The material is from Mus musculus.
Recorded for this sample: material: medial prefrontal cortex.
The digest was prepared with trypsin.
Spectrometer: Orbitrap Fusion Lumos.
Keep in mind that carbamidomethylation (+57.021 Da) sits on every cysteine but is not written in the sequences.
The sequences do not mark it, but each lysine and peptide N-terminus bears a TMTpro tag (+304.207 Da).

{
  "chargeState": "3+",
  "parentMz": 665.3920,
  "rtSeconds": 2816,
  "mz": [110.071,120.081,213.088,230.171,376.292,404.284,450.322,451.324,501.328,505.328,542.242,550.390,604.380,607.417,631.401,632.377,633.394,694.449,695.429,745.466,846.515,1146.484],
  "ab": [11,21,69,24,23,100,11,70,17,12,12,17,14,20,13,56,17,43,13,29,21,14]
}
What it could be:
1. VPMITPDLESGVK [secure]
Modifications: only the fixed ones; Theoretical neutral mass: 1993.1415 Da; Bonds covered: 9 of 12; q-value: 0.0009; From protein: Plexin-A2 (Plxna2, P70207); Order not shown by the fragments: P6-E9
Peak identities: y1 451.324, y2 550.390, y3 607.417, y4 694.449, b1 404.284, b2 501.328, b3 632.377, b4 745.466, b5 846.515, a1 376.292, a3 604.380, internal-PD 213.088